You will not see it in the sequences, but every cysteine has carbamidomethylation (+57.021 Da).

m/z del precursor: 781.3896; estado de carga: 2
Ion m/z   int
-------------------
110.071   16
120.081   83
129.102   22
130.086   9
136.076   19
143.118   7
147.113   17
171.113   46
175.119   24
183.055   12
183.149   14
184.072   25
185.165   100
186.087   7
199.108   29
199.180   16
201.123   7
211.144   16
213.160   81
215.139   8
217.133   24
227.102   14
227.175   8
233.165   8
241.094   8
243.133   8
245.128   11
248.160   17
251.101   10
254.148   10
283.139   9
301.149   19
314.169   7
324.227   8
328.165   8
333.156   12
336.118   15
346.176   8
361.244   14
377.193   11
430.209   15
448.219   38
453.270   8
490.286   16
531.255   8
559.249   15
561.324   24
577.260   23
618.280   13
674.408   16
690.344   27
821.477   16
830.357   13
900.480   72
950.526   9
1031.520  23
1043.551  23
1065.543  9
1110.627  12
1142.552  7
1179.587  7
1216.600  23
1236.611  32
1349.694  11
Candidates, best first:
1. TPFGQMPLLEFD(-18.01)GK, probability 85%
2. something else, probability 15%
Chemical formula: C73H108N16O20S
Precursor error: -0.0 ppm
Share of listed intensity explained: 43%
Residues the ladder does not order: T1-P2, G4-Q5, P7-L8, D12-G13
Fragment ions: 120.081 -> immonium F; 129.102 -> y1-18; 130.086 -> y1-17; 147.113 -> y1; 171.113 -> a2; 199.108 -> b2; 283.139 -> y3-18; 301.149 -> y3; 324.227 -> internal-PLL; 328.165 -> b3-18; 333.156 -> internal-FGQ; 346.176 -> b3; 430.209 -> y4-18; 448.219 -> y4; 453.270 -> internal-PLLE; 531.255 -> b5; 559.249 -> y5-18; 577.260 -> y5; 690.344 -> y6; 900.480 -> y8; 1031.520 -> y9; 1142.552 -> y10-17; 1216.600 -> y11

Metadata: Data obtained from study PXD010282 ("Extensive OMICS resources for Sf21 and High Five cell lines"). Organisms in this study: Spodoptera frugiperda and Trichoplusia ni. Sample details: strain: Sf21; material: cells; extract: tryptic peptides, high pH reversed-phase prefractionated; method: MaxQuant Andromeda peak list, HCD FTMS. Protein digestion was performed with trypsin. The peak lists were processed by MaxQuant, which moves fragments of known charge to their 1+ m/z.